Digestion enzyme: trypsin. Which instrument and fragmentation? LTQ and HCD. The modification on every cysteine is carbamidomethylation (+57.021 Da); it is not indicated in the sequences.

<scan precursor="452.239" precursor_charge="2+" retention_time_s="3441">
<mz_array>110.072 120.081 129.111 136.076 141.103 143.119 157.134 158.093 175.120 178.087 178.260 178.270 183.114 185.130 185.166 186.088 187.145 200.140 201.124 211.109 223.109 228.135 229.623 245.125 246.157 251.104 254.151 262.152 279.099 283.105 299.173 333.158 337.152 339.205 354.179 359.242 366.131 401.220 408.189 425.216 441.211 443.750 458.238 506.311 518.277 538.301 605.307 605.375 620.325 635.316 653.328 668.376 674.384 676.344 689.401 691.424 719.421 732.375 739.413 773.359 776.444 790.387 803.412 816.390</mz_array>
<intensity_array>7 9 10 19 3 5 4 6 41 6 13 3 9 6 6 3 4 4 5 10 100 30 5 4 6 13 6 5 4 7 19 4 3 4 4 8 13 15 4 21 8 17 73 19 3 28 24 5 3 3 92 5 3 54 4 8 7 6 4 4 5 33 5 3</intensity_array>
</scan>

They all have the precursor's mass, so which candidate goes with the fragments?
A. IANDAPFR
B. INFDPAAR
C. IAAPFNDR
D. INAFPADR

The answer is D, INAFPADR. Matching b and y ions: 5 for A, 5 for B, 3 for C and 8 for D.

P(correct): 99%
Peak labels: 120.081 imm. F, 158.093 y1-NH3, 175.120 y1, 200.140 a2, 211.109 b2-NH3, 228.135 b2, 229.623 y4^2, 299.173 b3, 333.158 int NAF, 441.211 y4-NH3, 458.238 y4, 605.307 y5, 676.344 y6, 773.359 y7-NH3, 790.387 y7
Further peaks fit a co-eluting peptide: SYDIYSR, 2+, precursor 452.22. Ions: 251.104 b2, 262.152 y2, 366.131 b3, 425.216 y3, 538.301 y4, 653.328 y5, 816.390 y6